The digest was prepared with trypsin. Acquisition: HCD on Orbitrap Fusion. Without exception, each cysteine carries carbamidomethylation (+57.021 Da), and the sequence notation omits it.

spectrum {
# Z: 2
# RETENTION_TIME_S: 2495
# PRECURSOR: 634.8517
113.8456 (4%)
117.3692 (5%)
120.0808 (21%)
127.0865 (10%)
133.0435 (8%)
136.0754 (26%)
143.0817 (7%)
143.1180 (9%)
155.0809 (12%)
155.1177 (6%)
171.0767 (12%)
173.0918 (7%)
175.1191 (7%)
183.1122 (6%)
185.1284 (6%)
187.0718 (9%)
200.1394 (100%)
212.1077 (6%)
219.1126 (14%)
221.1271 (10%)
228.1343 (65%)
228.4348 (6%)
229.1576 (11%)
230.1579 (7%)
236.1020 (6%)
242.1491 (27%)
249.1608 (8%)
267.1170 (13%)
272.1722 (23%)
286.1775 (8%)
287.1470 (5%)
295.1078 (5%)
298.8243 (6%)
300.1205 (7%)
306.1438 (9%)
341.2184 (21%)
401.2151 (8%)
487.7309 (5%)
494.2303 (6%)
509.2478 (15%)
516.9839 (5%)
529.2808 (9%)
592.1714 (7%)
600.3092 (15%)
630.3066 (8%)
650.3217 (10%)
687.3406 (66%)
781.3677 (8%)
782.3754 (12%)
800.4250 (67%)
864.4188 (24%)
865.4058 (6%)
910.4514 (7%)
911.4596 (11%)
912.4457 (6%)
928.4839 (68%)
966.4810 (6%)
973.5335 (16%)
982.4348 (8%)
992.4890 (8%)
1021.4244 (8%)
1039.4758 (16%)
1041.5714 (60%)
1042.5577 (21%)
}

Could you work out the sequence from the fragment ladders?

Converting the precursor at m/z 634.8517 (2+) to neutral mass gives 1267.689 Da.

y ions read from the C-terminal end; the starting point is water plus a proton (19.018):
y1 175.1191: +156.1013 = R
y2 272.1722: +97.0531 = P
y3 401.2151: +129.0429 = E
y5 600.3092: +199.0941 = tentatively A + Q, order unknown
y6 687.3406: +87.0314 = S
y7 800.4250: +113.0844 = L/I
y8 928.4839: +128.0589 = Q
y9 1041.5714: +113.0875 = L/I
From the final y ion to the whole peptide (MH+): 227.12 = tentatively A + R, or L/I + N, or Q + V, order unknown

b ions read from the N-terminal end; the starting point is a proton (1.007):
b2 228.1343: +227.1270 = tentatively A + R, or L/I + N, or Q + V, order unknown
b3 341.2184: +113.0841 = L/I

Reading, N- to C-terminus: <227.1270>LQLS<199.0941>EPR (unresolved stretches are given as masses). Any L could be I.

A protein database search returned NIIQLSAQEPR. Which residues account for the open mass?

The gap of 227.1270 is NI, calculated 227.127.
The gap of 199.0941 is AQ, calculated 199.096.
Whole peptide: calculated 1267.688 Da, measured 1267.689.

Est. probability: 0.99
Peak assignments: 175.1191 (y(1)+), 200.1394 (a(2)+), 228.1343 (b(2)+), 242.1491 (internal IQ), 272.1722 (y(2)+), 341.2184 (b(3)+), 401.2151 (y(3)+), 600.3092 (y(5)+), 687.3406 (y(6)+), 800.4250 (y(7)+), 911.4596 (y(8)-NH3+), 928.4839 (y(8)+), 1041.5714 (y(9)+)